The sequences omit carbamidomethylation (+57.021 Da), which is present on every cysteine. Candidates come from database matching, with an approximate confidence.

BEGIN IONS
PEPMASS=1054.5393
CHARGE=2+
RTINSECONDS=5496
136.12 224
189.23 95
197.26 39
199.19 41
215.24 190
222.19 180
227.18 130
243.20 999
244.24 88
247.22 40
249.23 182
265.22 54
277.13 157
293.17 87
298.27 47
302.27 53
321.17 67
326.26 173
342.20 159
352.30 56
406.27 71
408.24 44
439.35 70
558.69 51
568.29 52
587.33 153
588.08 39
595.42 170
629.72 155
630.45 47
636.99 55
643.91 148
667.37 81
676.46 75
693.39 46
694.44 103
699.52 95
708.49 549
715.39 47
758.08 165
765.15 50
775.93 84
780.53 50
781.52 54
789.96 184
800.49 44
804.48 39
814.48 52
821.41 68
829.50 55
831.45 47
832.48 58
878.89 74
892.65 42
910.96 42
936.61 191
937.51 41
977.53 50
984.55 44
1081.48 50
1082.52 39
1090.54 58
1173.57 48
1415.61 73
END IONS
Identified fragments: 189.23 -> y2 +IG; 352.30 -> y3 +Y; 243.20 -> b2 +IE; 342.20 -> b3 +V; 439.35 -> b4 +P; 568.29 -> b5 +E; 667.37 -> b6 +V; 780.53 -> b7 +L; 936.61 -> b8 +R; 758.08 -> b13^2; 215.24 -> a2; 136.12 -> immonium Y; 937.51 -> b8 isotope
Sequences that fit:
* IEVPEVLRPYM(ox)NGLEYIG, 0.99
Modified residues: oxidation on M11
Cleavages seen: 10 of 17
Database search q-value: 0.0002
Observed mass: 2107.064 Da
Order not shown by the fragments: I1-E2, P9-G13, L14-E15, I17-G18

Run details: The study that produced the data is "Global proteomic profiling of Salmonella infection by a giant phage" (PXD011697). Sample conditions: organism: Salmonella enterica serovar Typhimurium; material: cells; medium: M9CA medium with glucose. enzyme=trypsin. Instrument = Orbitrap Fusion Lumos. MS2 resolution: low (0.5 m/z tolerance).